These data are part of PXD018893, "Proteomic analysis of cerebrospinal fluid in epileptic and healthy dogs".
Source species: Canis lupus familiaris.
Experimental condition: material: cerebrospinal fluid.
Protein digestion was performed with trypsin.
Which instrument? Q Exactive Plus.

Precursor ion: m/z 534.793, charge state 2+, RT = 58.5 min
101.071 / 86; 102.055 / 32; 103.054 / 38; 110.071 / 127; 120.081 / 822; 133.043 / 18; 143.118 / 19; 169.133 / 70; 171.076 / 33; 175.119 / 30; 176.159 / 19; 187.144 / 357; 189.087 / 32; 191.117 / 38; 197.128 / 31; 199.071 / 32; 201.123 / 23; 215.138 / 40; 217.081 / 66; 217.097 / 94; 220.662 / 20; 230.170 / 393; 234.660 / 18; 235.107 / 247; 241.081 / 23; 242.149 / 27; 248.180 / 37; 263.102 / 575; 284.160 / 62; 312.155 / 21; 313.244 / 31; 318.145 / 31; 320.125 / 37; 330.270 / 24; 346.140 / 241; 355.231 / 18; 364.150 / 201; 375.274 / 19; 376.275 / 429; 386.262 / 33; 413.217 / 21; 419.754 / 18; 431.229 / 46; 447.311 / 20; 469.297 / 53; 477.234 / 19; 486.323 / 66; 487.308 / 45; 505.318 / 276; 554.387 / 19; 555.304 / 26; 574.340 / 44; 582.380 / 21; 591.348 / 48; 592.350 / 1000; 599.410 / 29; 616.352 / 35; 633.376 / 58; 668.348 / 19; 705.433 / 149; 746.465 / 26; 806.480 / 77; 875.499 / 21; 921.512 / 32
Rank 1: FDTISEK(tmt) 0.99
Modifications: a TMT 6/10/11-plex tag on K7; Elemental formula: C45[13C]4H78N9[15N]O16; Intensity explained: 78%; Backbone bonds with an ion: 6 of 6
Fragment ions:
101.071 / 86 <?>; 102.055 / 32 <immonium E>; 103.054 / 38 <?>; 110.071 / 127 <?>; 120.081 / 822 <immonium F>; 133.043 / 18 <?>; 143.118 / 19 <?>; 169.133 / 70 <?>; 171.076 / 33 <?>; 175.119 / 30 <?>; 176.159 / 19 <?>; 187.144 / 357 <internal TI-28>; 189.087 / 32 <internal DT-28>; 191.117 / 38 <?>; 197.128 / 31 <internal TI-18>; 199.071 / 32 <internal DT-18>; 201.123 / 23 <internal IS>; 215.138 / 40 <internal TI>; 217.081 / 66 <internal DT>; 217.097 / 94 <?>; 220.662 / 20 <?>; 230.170 / 393 <cleaved tag>; 234.660 / 18 <?>; 235.107 / 247 <a2>; 241.081 / 23 <?>; 242.149 / 27 <?>; 248.180 / 37 <?>; 263.102 / 575 <b2>; 284.160 / 62 <?>; 312.155 / 21 <?>; 313.244 / 31 <?>; 318.145 / 31 <?>; 320.125 / 37 <?>; 330.270 / 24 <?>; 346.140 / 241 <b3-18>; 355.231 / 18 <?>; 364.150 / 201 <b3>; 375.274 / 19 <?>; 376.275 / 429 <y1>; 386.262 / 33 <?>; 413.217 / 21 <?>; 419.754 / 18 <?>; 431.229 / 46 <?>; 447.311 / 20 <?>; 469.297 / 53 <?>; 477.234 / 19 <b4>; 486.323 / 66 <?>; 487.308 / 45 <y2-18>; 505.318 / 276 <y2>; 554.387 / 19 <?>; 555.304 / 26 <?>; 574.340 / 44 <y3-18>; 582.380 / 21 <?>; 591.348 / 48 <?>; 592.350 / 1000 <y3>; 599.410 / 29 <?>; 616.352 / 35 <?>; 633.376 / 58 <?>; 668.348 / 19 <?>; 705.433 / 149 <y4>; 746.465 / 26 <?>; 806.480 / 77 <y5>; 875.499 / 21 <?>; 921.512 / 32 <y6>